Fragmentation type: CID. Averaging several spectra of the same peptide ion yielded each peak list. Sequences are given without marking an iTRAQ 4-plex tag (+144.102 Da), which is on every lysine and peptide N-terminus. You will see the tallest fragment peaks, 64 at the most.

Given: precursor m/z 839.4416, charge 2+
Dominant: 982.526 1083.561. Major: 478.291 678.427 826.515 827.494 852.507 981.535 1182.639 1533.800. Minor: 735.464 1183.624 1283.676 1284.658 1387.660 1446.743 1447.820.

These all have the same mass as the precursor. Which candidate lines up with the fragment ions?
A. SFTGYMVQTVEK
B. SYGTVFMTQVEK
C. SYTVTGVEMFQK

Answer: C

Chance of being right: 99%
Annotated peaks:
y7	982.526
y8	1083.561
y9	1182.639
y10	1283.676
y11	1446.743
b8	981.535
b11	1387.660
y9 13C	1183.624
y10 13C	1284.658